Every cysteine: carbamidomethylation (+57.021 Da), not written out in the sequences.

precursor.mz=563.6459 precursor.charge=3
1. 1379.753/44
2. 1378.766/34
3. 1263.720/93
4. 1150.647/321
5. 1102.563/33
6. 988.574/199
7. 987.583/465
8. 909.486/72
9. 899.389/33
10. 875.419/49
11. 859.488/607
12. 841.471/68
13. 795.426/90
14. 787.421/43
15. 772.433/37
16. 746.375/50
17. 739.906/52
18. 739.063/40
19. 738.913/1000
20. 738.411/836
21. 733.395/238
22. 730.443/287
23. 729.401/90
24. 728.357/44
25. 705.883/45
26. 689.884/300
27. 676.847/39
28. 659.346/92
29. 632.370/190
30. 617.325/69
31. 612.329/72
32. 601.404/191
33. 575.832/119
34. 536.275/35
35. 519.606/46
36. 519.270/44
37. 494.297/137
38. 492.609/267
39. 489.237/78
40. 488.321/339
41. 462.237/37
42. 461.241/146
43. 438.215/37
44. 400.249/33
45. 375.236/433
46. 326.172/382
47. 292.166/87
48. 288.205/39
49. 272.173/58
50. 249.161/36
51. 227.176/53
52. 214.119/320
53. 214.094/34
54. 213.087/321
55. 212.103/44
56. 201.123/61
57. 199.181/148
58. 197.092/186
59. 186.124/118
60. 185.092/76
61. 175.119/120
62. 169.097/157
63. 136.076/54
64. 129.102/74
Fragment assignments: 175.119 y1+ +R | 288.205 y2+ +I | 375.236 y3+ +S | 488.321 y4+ +I | 601.404 y5+ +L | 730.443 y6+ +E | 859.488 y7+ +E | 987.583 y8+ +K | 494.297 y8++ | 1150.647 y9+ +Y | 575.832 y9++ | 1263.720 y10+ +L | 632.370 y10++ | 1378.766 y11+ +D | 689.884 y11++ | 738.411 y12++ +P | 492.609 y12+++ | 795.426 y13++ +N | 214.119 b2+ +VN | 841.471 y7-H2O+ | 729.401 y12-H2O++ | 197.092 b2-NH3+ | 186.124 a2+ | 185.092 int PD-CO | 199.181 int LI-CO | 201.123 int IS | 212.103 int NP | 213.087 int PD | 227.176 int LI | 292.166 int YK | 326.172 int PDL | 489.237 int PDLY | 746.375 int PDLYKE | 136.076 Y immonium | 738.913 y12++ 13C
Putative IDs:
* VNPDLYKEELISIR (secure)
Modifications: none
Molecular formula: C76H125N19O24
Calculated monoisotopic mass: 1687.9145 Da
Matched intensity: 81%
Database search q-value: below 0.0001
Measured neutral mass: 1687.916 Da

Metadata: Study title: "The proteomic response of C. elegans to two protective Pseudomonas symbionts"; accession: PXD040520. Derived from Caenorhabditis elegans. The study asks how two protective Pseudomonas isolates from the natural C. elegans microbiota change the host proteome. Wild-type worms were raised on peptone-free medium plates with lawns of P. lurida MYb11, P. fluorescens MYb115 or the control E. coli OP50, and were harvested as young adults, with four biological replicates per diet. Experimental condition: material: whole body; genotype: wild type; treatment: Escherichia coli OP50 (control); time: 12 h post L4 (young adult); medium: peptone-free medium plates. Peptides were produced with trypsin as the protease. Fragmentation: HCD; instrument: Orbitrap Fusion Lumos.